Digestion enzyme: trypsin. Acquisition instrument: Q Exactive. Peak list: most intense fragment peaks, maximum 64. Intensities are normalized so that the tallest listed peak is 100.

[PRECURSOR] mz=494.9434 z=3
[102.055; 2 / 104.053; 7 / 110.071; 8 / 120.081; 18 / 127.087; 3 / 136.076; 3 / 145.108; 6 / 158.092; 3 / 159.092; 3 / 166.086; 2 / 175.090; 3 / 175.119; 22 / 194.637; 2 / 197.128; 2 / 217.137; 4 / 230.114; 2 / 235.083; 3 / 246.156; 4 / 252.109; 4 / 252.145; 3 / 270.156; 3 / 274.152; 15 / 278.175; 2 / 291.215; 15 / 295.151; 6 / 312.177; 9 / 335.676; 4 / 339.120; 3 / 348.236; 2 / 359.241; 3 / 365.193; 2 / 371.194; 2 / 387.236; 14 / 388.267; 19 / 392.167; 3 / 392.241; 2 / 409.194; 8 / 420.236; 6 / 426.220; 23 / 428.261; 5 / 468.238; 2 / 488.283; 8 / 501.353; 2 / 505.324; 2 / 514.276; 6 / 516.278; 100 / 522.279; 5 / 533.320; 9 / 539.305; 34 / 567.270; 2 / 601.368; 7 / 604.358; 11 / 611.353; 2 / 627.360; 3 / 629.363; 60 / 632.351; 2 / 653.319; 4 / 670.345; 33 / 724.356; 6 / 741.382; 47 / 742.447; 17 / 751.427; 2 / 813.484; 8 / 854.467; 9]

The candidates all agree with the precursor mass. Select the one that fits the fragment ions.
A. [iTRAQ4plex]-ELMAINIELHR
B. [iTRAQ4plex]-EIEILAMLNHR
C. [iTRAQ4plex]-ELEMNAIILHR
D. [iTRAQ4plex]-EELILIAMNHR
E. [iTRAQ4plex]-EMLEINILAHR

B
Looking at matched b and y ions, we get 4 for A, 16 for B, 5 for C, 10 for D and 3 for E.

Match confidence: 99%
Matched peaks: {"immonium E": 102.055, "immonium M": 104.053, "immonium H": 110.071, "cleaved tag": 145.108, "y1-NH3+": 158.092, "y1+": 175.119, "a1+": 246.156, "internal-NH": 252.109, "y4++": 270.156, "b1+": 274.152, "y2-NH3+": 295.151, "y2+": 312.177, "y5++": 335.676, "a2+": 359.241, "internal-LNH": 365.193, "y6++": 371.194, "b2+": 387.236, "y3-NH3+": 409.194, "y3+": 426.220, "a3+": 488.283, "b3+": 516.278, "y4-NH3+": 522.279, "y4+": 539.305, "a4+": 601.368, "b4-H2O+": 611.353, "b4+": 629.363, "y5-NH3+": 653.319, "y5+": 670.345, "y6-NH3+": 724.356, "y6+": 741.382, "b5+": 742.447, "b6+": 813.484, "y7+": 854.467}